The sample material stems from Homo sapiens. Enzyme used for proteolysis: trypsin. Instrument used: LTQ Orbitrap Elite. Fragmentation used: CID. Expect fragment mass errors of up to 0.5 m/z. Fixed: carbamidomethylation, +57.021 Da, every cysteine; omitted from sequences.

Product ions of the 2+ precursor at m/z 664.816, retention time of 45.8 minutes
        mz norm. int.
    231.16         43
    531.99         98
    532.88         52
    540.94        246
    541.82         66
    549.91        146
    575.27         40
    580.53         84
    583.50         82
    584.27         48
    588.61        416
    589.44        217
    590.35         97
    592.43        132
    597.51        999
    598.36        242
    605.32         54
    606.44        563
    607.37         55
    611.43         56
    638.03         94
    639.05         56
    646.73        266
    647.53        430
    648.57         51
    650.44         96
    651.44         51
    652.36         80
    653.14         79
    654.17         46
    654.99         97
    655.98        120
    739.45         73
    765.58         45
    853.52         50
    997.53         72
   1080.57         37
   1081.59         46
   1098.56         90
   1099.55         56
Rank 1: DLHNMQNGSTLV (very strong, 99%)
Modifications: none | Intensity explained: 43% | Cleavages seen: 6 of 11 | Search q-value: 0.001 | Protein's organism: Homo sapiens | Observed mass: 1327.617 Da | Peptide ends: one end was not made by the enzyme | Order taken from the database: D1-M5, G8-S9
Identified fragments: 231.16 y2, 611.43 b5, 739.45 b6, 853.52 b7, 997.53 b9, 1098.56 b10, 549.91 b10++, 606.44 b11++, 1080.57 b10-H2O, 1081.59 b10-NH3, 597.51 b11-H2O++, 583.50 a5, 655.98 precursor-H2O++, 1099.55 b10 isotope